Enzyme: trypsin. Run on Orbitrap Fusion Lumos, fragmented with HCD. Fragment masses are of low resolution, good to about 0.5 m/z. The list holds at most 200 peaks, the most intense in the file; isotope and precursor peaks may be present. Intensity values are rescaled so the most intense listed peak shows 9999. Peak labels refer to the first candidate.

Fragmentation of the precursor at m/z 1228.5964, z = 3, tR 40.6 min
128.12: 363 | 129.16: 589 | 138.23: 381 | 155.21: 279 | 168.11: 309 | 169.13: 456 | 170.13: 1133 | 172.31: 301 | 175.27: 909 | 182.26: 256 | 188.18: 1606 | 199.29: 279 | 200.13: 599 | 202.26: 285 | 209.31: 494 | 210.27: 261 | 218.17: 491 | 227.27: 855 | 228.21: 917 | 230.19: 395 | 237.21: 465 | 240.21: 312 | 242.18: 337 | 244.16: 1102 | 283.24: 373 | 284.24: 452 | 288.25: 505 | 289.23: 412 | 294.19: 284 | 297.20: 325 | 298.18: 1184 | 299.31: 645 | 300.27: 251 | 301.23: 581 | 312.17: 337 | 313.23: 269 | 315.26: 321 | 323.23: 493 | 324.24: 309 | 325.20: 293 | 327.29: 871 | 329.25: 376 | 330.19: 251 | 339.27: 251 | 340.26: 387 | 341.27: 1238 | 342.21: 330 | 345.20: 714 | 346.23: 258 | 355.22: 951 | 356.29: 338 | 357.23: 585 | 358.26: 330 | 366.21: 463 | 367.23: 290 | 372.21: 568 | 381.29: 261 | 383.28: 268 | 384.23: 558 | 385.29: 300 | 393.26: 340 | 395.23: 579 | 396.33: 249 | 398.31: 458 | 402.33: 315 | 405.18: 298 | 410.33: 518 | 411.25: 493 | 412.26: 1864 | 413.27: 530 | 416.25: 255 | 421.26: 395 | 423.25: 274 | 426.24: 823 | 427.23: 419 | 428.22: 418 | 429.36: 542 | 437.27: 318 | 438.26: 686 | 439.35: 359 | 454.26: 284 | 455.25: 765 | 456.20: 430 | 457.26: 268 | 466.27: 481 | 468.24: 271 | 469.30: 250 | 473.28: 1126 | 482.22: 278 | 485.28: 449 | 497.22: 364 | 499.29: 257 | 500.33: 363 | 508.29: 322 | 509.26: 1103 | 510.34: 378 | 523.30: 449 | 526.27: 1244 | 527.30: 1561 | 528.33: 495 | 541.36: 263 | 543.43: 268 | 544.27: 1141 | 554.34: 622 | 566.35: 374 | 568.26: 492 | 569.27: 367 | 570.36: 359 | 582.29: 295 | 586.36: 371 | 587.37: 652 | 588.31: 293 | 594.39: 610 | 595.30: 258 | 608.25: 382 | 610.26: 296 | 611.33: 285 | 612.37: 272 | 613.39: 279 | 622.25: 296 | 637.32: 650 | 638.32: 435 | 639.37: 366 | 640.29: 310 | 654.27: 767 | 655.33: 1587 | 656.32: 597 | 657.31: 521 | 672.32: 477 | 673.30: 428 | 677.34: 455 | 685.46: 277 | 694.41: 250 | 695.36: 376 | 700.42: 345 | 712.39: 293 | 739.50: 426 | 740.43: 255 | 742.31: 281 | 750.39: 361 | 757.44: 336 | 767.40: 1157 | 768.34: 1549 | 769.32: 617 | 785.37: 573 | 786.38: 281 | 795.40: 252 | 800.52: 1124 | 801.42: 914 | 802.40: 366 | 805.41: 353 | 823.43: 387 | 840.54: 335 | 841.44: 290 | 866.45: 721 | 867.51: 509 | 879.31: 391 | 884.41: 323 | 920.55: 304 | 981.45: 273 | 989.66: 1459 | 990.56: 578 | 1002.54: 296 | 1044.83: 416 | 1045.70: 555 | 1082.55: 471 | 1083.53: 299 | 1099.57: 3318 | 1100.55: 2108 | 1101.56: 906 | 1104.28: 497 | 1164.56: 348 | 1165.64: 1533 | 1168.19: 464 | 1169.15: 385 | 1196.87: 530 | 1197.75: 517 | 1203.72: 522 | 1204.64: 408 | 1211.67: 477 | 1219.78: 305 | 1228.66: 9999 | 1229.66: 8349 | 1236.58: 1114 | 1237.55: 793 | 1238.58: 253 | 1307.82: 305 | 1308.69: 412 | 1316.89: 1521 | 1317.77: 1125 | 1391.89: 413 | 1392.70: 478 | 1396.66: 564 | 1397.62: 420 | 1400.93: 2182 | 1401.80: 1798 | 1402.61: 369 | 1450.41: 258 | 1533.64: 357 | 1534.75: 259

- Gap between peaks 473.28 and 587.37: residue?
  Gap 114.09: asparagine (N), residue mass 114.04.

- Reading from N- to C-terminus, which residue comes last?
  Arginine, R.

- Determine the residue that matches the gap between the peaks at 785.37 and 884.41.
  The residue mass of valine (V) is 99.07, which matches the gap of 99.04.

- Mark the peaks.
  - 175.27: y(1)
- 182.26: b(2)-H2O
- 200.13: b(2)
- 301.23: b(3)
- 402.33: y(3)
- 473.28: y(4)
- 526.27: b(6)-H2O
- 544.27: b(6)
- 587.37: y(5)
- 588.31: y(5) M+1
- 672.32: b(7)
- 700.42: y(6)
- 767.40: b(8)-H2O or y(13) 2+
- 768.34: b(8)-NH3
- 769.32: b(8)-NH3 M+1
- 785.37: b(8)
- 786.38: b(8) M+1
- 866.45: b(9)-H2O
- 884.41: b(9)
- 981.45: b(10)
- 989.66: y(17) 2+
- 1002.54: y(9)
- 1099.57: y(10)
- 1100.55: y(10) M+1
- 1104.28: y(19) 2+
- 1168.19: y(21) 2+
- 1203.72: y(22) 2+
- 1236.58: y(11)
- 1237.55: y(11) M+1
- 1316.89: y(24) 2+
- 1396.66: y(12)
- 1397.62: y(12) M+1
- 1400.93: y(26) 2+
- 1450.41: y(27) 2+
- 1533.64: y(13)
- 1534.75: y(13) M+1

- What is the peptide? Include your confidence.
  {"QATGADQLVPAPEAGATQPAEFHC[Carbamidomethyl]HPSNTINALNR": "almost certain, 99%"}

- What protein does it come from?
  Low-affinity inorganic phosphate transporter PitA (pitA, P0AFJ9), residues 283 to 317.

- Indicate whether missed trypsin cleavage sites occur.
  Count: 0.

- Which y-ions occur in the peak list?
  y1, y3, y4, y5, y6, y9, y10, y11, y12, y13, y17, y19, y21, y22, y24, y26 and y27.